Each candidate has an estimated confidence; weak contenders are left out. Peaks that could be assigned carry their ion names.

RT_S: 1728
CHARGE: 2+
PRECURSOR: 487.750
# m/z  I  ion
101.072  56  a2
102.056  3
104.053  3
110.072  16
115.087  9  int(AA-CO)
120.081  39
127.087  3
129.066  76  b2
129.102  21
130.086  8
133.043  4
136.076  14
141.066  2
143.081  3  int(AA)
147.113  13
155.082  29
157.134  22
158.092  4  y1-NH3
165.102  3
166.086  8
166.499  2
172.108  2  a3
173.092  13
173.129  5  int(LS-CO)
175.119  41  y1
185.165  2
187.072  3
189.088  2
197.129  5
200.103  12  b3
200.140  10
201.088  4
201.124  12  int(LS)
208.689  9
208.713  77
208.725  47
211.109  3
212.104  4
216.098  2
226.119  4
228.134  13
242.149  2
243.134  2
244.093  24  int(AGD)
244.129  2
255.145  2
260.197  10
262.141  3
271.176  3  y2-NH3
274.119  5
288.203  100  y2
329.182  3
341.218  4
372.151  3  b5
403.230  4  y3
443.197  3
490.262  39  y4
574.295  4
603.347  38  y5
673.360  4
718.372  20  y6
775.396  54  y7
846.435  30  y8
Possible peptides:
1. GAAGDLSDIR (firm, 99%)
Calculated mass: 973.4829 Da; Cleavages seen: 8 of 9; Precursor neutral mass: 973.485 Da

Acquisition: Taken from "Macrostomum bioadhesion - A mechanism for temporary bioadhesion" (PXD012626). Taxon: Macrostomum lignano. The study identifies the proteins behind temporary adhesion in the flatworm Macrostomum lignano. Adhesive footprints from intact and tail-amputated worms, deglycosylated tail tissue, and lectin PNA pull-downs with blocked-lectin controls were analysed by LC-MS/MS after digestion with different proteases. The digestion used trypsin. Fragmentation was carried out by HCD, with Q Exactive as the instrument.